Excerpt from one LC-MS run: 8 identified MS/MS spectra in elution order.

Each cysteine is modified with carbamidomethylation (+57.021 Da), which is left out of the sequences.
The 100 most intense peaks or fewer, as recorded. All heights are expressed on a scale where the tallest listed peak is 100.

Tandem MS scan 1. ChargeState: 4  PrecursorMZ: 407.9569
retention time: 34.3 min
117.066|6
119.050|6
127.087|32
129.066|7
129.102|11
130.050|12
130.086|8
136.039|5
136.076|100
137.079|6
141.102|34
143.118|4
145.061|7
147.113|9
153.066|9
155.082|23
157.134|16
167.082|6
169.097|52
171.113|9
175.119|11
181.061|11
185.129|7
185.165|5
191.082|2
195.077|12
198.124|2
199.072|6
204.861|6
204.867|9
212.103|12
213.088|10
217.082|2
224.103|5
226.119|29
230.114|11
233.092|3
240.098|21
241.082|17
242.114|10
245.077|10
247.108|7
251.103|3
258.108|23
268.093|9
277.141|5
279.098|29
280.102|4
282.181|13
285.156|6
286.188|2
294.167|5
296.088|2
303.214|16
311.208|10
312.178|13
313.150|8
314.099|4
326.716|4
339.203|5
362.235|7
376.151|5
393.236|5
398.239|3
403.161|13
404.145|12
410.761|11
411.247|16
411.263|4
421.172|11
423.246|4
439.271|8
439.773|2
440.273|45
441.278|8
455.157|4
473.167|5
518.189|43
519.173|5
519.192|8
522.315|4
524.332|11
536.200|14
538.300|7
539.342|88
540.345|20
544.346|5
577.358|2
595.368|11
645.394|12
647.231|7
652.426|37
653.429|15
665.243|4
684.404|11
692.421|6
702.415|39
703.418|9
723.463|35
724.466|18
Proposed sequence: QEYDESGPAIVHRK 0.99
Peak identities:
136.076: imm Y
539.342: y4
169.097: int. PA
440.273: y3
518.189: b4-H2O
652.426: y5
723.463: y6
141.102: int. PA-CO
127.087: int. GP-CO
279.098: int. YD
226.119: int. GPA
258.108: b2
155.082: int. GP
240.098: b2-H2O
540.345: y4 iso1
724.466: y6 iso1
241.082: b2-NH3
157.134: int. AI-CO
303.214: y2
653.429: y5 iso1
536.200: b4
282.181: int. PAI
403.161: b3-H2O
404.145: b3-NH3
230.114: a2
410.761: y7++
129.102: y1-H2O
421.172: b3
242.114: int. SGP
245.077: int. DE
147.113: y1
130.086: y1-NH3
313.150: int. SGPA
519.192: b4-H2O iso1
439.271: y8++
441.278: y3 iso1
185.129: int. AI
538.300: y10-H2O++
145.061: int. SG
647.231: b5-H2O
362.235: y6++
199.072: int. ES-H2O
117.066: int. SG-CO
137.079: imm Y iso1
224.103: int. SGP-H2O
393.236: int. VHR
519.173: b4-NH3
294.167: int. HR
339.203: int. GPAI
280.102: int. YD iso1
411.263: y7++ iso1
423.246: y3-NH3
522.315: y4-NH3
665.243: b5
326.716: y5++
251.103: int. YD-CO
286.188: y2-NH3
217.082: int. ES
439.773: y8++ iso1

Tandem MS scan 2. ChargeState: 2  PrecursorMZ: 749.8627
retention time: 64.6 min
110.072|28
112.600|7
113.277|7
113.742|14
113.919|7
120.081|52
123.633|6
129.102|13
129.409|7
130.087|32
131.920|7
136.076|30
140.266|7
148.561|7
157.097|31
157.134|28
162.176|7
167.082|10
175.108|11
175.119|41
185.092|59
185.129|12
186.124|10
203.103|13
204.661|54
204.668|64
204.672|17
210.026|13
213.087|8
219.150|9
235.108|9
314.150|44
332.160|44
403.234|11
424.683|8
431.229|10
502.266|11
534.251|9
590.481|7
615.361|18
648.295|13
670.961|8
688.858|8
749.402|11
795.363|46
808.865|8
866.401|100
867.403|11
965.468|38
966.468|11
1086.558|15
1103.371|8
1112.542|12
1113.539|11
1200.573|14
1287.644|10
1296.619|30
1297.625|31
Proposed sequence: TTPSFVAFNETER 0.99
Peak identities:
866.401: y7
185.092: b2-H2O
120.081: imm F
795.363: y6
332.160: int. PSF
314.150: int. PSF-H2O
175.119: y1
965.468: b9
1297.625: y11 iso1
1296.619: y11
648.295: y5
203.103: b2
1112.542: y9
175.108: a2
502.266: int. PSFVA
966.468: b9 iso1
1113.539: y9 iso1
867.403: y7 iso1
431.229: int. PSFV
534.251: b5

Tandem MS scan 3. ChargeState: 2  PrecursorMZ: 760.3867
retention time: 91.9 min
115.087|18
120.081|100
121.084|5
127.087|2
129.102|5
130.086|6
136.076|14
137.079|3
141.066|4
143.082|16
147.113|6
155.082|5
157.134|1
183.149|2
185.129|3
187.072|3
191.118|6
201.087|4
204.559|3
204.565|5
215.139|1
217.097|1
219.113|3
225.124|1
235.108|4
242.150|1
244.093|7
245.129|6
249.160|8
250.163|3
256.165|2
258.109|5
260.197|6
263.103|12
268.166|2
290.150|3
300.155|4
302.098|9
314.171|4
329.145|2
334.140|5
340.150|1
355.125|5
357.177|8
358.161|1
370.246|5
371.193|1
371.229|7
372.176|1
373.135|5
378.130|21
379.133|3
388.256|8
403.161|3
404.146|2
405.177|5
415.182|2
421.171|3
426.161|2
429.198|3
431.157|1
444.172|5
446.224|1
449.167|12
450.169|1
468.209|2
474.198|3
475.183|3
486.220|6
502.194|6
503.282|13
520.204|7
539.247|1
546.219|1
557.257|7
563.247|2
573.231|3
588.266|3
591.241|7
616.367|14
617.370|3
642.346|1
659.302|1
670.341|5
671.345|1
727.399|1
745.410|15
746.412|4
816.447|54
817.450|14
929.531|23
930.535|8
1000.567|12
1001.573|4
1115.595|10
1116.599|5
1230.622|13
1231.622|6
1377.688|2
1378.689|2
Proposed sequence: AAFDDAIAELDQLK 0.99
Peak identities:
120.081: imm F
816.447: y7
929.531: y8
378.130: int. FDD
115.087: a2
143.082: b2
745.410: y6
817.450: y7 iso1
616.367: y5
1230.622: y11
503.282: y4
449.167: int. AFDD
1000.567: y9
263.103: int. FD
1115.595: y10
302.098: int. DDA
930.535: y8 iso1
388.256: y3
357.177: int. LDQ
244.093: int. DQ
371.229: y3-NH3
591.241: b6
520.204: b5
260.197: y2
147.113: y1
1231.622: y11 iso1
502.194: b5-H2O
191.118: int. AF-CO
130.086: y1-NH3
486.220: int. ELDQ
121.084: imm F iso1
334.140: int. AFD
370.246: y3-H2O
405.177: b4
129.102: y1-H2O
1116.599: y10 iso1
201.087: int. AE
314.171: int. IAE
1001.573: y9 iso1
235.108: int. FD-CO
300.155: int. DAI
746.412: y6 iso1
219.113: int. AF
187.072: int. DA
290.150: b3
573.231: b6-H2O
617.370: y5 iso1
429.198: int. AELD
379.133: int. FDD iso1
185.129: int. AI
1378.689: y12 iso1
1377.688: y12
256.165: int. AIA
563.247: a6
415.182: int. DDAI
450.169: int. AFDD iso1
242.150: int. QL
371.193: int. DAIA
727.399: y6-H2O
157.134: int. AI-CO
340.150: int. ELD-H2O
358.161: int. ELD

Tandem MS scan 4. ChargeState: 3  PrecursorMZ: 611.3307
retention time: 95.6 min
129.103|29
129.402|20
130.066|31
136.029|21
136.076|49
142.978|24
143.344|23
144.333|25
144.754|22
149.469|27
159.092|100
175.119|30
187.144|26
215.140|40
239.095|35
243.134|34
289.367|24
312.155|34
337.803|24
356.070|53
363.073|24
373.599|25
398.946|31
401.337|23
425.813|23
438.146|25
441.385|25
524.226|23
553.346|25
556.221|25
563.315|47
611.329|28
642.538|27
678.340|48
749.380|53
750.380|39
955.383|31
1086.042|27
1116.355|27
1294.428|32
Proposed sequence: LESIISGAAQLADSISTR 0.90
Peak identities:
749.380: y7
678.340: y6
563.315: y5
215.140: a2
750.380: y7 iso1
243.134: b2
312.155: b3-H2O
175.119: y1
611.329: parent+++

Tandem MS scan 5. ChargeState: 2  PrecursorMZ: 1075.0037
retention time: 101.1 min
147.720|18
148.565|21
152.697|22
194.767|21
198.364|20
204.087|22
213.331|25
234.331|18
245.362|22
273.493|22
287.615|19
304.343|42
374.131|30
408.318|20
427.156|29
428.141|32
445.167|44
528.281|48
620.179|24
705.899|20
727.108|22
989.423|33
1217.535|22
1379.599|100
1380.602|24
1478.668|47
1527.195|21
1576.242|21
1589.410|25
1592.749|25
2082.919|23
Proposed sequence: DSNGAILVYDITDEDSFFK 0.90
Peak identities:
1379.599: y11
528.281: y4
1478.668: y12
445.167: b5
428.141: b5-NH3
374.131: b4
427.156: b5-H2O
1380.602: y11 iso1

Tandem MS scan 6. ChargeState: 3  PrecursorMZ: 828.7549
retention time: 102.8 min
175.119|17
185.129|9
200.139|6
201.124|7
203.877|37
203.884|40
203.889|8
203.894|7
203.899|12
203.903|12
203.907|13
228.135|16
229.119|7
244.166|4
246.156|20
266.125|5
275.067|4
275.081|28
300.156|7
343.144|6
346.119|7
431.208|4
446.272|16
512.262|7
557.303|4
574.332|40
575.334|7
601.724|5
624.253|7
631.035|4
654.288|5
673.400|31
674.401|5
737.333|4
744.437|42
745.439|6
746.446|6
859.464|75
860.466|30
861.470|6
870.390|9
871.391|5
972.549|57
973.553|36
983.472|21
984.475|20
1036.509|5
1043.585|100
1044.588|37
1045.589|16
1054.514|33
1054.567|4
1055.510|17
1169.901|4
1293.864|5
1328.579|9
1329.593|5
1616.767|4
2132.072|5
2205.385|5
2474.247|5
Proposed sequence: FVHQWGDLACNIALDAVQTVAR 0.99
Peak identities:
1043.585: y10
859.464: y8
972.549: y9
744.437: y7
574.332: y5
1044.588: y10 iso1
973.553: y9 iso1
1054.514: b9
673.400: y6
860.466: y8 iso1
275.081: int. CN
983.472: b8
984.475: b8 iso1
246.156: y2
175.119: y1
1055.510: b9 iso1
446.272: y4
228.135: int. NI
1045.589: y10 iso2
870.390: b7
185.129: int. LA
1328.579: b11
229.119: int. DL
512.262: b4
300.156: int. DLA
575.334: y5 iso1
201.124: int. TV
346.119: int. ACN
745.439: y7 iso1
200.139: int. NI-CO
861.470: y8 iso2
746.446: y7 iso2
1329.593: b11 iso1
674.401: y6 iso1
266.125: int. HQ
871.391: b7 iso1
1036.509: b9-H2O
557.303: y5-NH3

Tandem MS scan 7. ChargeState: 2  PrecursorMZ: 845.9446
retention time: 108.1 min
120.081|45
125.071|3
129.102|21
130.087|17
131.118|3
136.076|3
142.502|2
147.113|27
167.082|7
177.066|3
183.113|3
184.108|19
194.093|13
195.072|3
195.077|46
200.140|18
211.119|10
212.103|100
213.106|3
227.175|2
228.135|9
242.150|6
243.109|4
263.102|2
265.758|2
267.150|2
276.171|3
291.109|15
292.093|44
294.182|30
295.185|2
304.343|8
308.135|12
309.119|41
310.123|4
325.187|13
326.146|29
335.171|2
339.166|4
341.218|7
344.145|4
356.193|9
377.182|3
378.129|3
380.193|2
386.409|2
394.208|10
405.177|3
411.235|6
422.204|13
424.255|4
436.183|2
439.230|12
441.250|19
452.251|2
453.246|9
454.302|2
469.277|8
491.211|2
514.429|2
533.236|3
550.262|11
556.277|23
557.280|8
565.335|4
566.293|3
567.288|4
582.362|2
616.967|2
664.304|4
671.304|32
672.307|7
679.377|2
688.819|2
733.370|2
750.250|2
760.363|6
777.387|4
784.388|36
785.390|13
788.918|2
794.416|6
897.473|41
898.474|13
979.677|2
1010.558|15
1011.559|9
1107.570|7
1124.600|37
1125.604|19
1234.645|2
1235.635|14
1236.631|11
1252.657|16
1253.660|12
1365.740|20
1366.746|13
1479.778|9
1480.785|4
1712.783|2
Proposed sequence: NPNLQNLLLDDFFK 0.99
Peak identities:
212.103: b2
195.077: b2-NH3
120.081: imm F
309.119: b3-NH3
897.473: y7
1124.600: y9
784.388: y6
671.304: y5
294.182: y2
326.146: b3
147.113: y1
556.277: y4
129.102: y1-H2O
1365.740: y11
184.108: a2
441.250: y3
1125.604: y9 iso1
200.140: int. NL-CO
130.087: y1-NH3
1252.657: y10
1010.558: y8
1235.635: y10-NH3
422.204: b4-NH3
898.474: y7 iso1
194.093: b2-H2O
785.390: y6 iso1
325.187: int. PNL
1366.746: y11 iso1
308.135: b3-H2O
439.230: b4
1253.660: y10 iso1
1236.631: y10-NH3 iso1
550.262: b5-NH3
228.135: int. NL
453.246: int. PNLQ
1011.559: y8 iso1
1479.778: y12
356.193: int. NLQ
469.277: int. LQNL
557.280: y4 iso1
1107.570: y9-NH3
341.218: int. NLL
672.307: y5 iso1
242.150: int. LQ
411.235: a4
794.416: b7
664.304: b6-NH3
567.288: b5
777.387: b7-NH3
1480.785: y12 iso1
344.145: int. LDD
310.123: b3-NH3 iso1
243.109: int. QN
276.171: y2-H2O
378.129: int. DDF
213.106: b2 iso1
1234.645: y10-H2O
295.185: y2 iso1
454.302: int. NLLL
227.175: int. LL
788.918: y13++
491.211: int. LDDF
263.102: int. DF

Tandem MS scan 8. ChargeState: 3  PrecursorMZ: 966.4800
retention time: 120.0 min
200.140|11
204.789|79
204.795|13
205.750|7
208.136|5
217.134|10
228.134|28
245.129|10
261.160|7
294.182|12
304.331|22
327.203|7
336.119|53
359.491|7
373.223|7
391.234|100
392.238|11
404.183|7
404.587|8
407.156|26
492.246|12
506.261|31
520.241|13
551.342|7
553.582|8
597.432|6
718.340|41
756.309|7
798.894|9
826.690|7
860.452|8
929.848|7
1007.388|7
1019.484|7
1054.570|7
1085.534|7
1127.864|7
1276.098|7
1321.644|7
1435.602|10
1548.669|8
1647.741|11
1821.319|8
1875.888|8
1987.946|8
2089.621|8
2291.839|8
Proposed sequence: GYDALLNIVLDNTTEYLRDPDDPFK 0.90
Peak identities:
391.234: y3
336.119: b3
718.340: y6
506.261: y4
228.134: int. LN
407.156: b4
520.241: b5
492.246: a5
294.182: y2
200.140: int. LN-CO
392.238: y3 iso1
217.134: int. PF-CO
245.129: int. PF
860.452: b8
327.203: int. NIV
1019.484: y17++
373.223: y3-H2O
1085.534: y9-NH3

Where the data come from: Cleaved with trypsin. Spectra from Q Exactive.